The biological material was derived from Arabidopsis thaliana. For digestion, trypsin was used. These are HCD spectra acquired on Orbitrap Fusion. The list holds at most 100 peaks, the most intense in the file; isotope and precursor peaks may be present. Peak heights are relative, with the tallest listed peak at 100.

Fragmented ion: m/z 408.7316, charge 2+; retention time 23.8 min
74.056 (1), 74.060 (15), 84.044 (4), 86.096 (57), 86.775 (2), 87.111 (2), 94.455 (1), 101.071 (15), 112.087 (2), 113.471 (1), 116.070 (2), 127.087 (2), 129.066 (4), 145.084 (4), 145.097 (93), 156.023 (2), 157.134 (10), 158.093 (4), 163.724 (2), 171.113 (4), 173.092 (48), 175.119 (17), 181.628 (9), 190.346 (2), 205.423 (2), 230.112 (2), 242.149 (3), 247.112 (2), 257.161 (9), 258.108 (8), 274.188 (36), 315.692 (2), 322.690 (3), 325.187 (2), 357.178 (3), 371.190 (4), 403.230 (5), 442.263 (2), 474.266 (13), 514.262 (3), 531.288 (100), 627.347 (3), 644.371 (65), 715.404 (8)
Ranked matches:
1. TALGAEVR - very strong
Modifications: none | Chemical formula: C34H61N11O12 | Calculated monoisotopic mass: 815.4501 Da | Error: -1.8 ppm | Explained intensity: 92% | Bonds covered: 7 of 7 | Precursor neutral mass: 815.449 Da | Termini: one end was not made by the enzyme
Peak annotations:
- a1, 74.060
- immonium E-H2O, 84.044
- immonium L/I, 86.096
- internal-GA-CO, 101.071
- immonium R-NH3, 112.087
- internal-GA, 129.066
- a2, 145.097
- y1-NH3, 158.093
- internal-LG, 171.113
- b2, 173.092
- y1, 175.119
- internal-ALG, 242.149
- y2-NH3, 257.161
- internal-GAE, 258.108
- y2, 274.188
- y6 2+, 322.690
- b4-H2O, 325.187
- internal-GAEV, 357.178
- internal-LGAE, 371.190
- y3, 403.230
- y4, 474.266
- y5-NH3, 514.262
- y5, 531.288
- y6-NH3, 627.347
- y6, 644.371
- y7, 715.404